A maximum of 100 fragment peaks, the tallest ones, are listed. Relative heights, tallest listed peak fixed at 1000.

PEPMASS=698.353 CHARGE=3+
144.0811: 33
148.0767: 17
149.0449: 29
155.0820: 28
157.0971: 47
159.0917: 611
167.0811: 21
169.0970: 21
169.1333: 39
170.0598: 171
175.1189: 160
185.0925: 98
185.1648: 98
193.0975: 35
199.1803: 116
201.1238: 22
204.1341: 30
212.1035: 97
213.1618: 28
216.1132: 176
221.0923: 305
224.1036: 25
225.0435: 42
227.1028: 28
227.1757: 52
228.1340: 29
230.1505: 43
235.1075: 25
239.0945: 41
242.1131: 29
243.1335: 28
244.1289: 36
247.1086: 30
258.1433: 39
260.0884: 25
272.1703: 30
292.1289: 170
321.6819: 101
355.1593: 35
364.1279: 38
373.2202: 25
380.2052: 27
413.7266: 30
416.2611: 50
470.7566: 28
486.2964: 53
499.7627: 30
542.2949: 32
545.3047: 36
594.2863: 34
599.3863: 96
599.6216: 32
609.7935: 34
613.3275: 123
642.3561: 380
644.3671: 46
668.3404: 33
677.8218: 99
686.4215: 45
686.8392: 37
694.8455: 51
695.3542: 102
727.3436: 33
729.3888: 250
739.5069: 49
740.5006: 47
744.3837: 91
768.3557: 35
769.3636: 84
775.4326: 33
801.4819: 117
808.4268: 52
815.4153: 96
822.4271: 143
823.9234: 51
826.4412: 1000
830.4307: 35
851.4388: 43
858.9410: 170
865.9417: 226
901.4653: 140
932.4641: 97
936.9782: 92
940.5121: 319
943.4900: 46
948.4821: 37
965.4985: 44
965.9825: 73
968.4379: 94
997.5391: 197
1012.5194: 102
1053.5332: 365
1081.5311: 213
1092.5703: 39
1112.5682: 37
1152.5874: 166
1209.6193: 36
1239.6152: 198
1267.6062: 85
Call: no peptide assigned
Measured neutral mass: 2092.037 Da

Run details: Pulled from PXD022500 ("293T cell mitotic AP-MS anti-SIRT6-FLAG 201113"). Source organism: Homo sapiens. The sample: strain: HEK293T; material: cells; treatment: paclitaxel (mitotic arrest); time: mitosis; medium: DMEM with 10% fetal bovine serum; extract: anti-FLAG immunoprecipitation, in-gel digest. Enzyme used for proteolysis: trypsin. The spectra come from Q Exactive HF, and fragmentation was by HCD.